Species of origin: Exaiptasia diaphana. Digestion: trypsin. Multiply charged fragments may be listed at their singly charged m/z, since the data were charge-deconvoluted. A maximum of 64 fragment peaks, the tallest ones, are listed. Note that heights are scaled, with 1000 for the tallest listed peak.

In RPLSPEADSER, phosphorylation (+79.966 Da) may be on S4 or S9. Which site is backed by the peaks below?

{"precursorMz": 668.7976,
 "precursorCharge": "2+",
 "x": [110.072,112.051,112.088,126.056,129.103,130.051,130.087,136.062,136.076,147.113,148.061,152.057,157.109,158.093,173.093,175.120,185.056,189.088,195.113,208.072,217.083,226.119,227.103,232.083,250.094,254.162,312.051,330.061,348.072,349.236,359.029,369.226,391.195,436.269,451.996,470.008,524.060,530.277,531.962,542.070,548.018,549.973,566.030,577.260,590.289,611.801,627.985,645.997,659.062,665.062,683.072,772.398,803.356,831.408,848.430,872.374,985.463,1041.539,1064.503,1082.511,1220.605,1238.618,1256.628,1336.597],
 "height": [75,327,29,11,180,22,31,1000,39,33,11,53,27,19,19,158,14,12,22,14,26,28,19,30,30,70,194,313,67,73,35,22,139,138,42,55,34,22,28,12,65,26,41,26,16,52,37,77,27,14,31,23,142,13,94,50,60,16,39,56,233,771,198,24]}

The fragment evidence, y3 at 391.195, y5 at 577.260 and y7 at 803.356, agrees with S4 but not with S9. The residue carrying it is S4: RPLS(+79.97)PEADSER.

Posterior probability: 0.99
Ion assignments: 175.120 is y1; 391.195 is y3; 577.260 is y5; 803.356 is y7; 254.162 is b2; 157.109 is y1-H2O; 158.093 is y1-NH3; 872.374 is y8-H3PO4; 985.463 is y9-H3PO4; 1082.511 is y10-H3PO4; 349.236 is b3-H2O; 436.269 is b4-H3PO4; 848.430 is b8-H3PO4; 1064.503 is b10-H3PO4; 1336.597 is parent; 112.088 is R-NH3 immonium